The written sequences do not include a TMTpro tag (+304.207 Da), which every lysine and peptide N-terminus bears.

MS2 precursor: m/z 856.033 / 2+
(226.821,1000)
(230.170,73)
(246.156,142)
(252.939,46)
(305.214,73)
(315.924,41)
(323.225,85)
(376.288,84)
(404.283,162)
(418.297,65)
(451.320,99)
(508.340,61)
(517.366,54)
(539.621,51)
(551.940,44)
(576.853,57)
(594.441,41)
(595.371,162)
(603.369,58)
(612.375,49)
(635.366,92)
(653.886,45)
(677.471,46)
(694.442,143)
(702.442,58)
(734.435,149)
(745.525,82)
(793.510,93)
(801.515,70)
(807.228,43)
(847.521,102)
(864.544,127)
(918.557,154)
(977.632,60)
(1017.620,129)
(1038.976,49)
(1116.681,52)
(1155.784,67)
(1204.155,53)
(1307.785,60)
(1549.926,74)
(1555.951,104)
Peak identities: tag ion at 305.214; a1 at 376.288; b1 at 404.283; y1 at 451.320; y2 at 508.340; y3 at 595.371; b4 at 635.366; y4 at 694.442; b5 at 734.435; y5 at 793.510; b6 at 847.521; y6 at 864.544; b7 at 918.557; y7 at 977.632; b8 at 1017.620; y11 at 1307.785
Rank 1: VSGSVIAVVSGK, 0.99
Monoisotopic mass: 1710.0537 Da
Intensity explained: 41%
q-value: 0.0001
Measured neutral mass: 1710.051 Da
Order taken from the database: S2-S4

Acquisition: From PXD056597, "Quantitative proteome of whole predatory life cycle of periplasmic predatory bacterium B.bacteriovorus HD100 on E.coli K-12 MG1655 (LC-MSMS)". Organism(s): Bdellovibrio bacteriovorus HD100. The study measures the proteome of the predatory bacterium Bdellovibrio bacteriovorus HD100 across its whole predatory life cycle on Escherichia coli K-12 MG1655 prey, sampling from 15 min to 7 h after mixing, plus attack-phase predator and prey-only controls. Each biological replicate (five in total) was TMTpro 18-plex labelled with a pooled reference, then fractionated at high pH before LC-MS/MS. The sample: strain: HD100 and K-12 MG1655; material: cell pellet; genotype: wild type; medium: Ca/HEPES buffer. Digest: trypsin. Instrument of acquisition: Orbitrap Fusion Lumos.